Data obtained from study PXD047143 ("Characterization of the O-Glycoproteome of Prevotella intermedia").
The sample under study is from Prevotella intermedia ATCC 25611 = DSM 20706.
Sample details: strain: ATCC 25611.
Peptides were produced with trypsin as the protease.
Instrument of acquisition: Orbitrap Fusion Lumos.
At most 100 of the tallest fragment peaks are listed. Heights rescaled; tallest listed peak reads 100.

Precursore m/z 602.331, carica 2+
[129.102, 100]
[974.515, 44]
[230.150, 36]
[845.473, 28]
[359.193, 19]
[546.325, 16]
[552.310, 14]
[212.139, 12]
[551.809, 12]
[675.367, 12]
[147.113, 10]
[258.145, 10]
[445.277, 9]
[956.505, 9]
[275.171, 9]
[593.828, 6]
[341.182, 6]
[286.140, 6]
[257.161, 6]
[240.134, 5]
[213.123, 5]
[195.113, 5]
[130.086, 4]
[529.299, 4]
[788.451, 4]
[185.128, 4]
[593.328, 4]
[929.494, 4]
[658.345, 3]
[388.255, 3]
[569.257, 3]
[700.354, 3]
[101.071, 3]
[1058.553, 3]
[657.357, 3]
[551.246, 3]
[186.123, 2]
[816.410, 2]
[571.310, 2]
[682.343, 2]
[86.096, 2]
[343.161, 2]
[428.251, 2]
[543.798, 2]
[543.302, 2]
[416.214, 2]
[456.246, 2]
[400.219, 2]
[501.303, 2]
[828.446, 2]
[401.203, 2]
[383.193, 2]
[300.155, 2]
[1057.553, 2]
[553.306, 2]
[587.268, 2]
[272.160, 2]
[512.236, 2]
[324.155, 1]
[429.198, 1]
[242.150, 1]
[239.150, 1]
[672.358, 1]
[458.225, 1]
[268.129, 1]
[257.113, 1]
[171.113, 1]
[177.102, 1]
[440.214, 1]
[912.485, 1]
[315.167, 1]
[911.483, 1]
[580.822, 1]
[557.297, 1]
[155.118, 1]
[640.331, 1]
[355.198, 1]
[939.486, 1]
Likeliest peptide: TKEGLETGLQK, near certain, 99%
Modified residues: none | Monoisotopic mass: 1202.6507 Da | Share of listed intensity explained: 85% | Bond coverage: 10 of 10 | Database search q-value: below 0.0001 | Source protein: succinate dehydrogenase (sdhA, A0A0S3UKA6) | Taxon: Prevotella intermedia | Order taken from the database: none
Explained peaks:
86.10 → imm L/I
101.07 → imm Q
129.10 → y1-H2O
130.09 → y1-NH3
147.11 → y1
171.11 → internal-GL
212.14 → b2-H2O
213.12 → b2-NH3
230.15 → b2
242.15 → internal-LQ
257.16 → y2-H2O
258.15 → y2-NH3
272.16 → internal-TGL
275.17 → y2
300.16 → internal-EGL
315.17 → internal-KEG
341.18 → b3-H2O
359.19 → b3
388.26 → y3
400.22 → internal-TGLQ
401.20 → internal-GLET
416.21 → b4
428.25 → y4-NH3
429.20 → internal-EGLE
445.28 → y4
456.25 → b9-H2O++
501.30 → a5
529.30 → b5
546.33 → y5
551.81 → y10++
552.31 → y10++ isotope
593.33 → parent-H2O++
640.33 → b6-H2O
657.36 → y6-H2O
658.35 → b6
675.37 → y6
788.45 → y7
816.41 → b8
828.45 → y8-NH3
845.47 → y8
911.48 → b9-H2O
912.49 → b9-H2O isotope
929.49 → b9
956.51 → y9-H2O
974.52 → y9
1057.55 → b10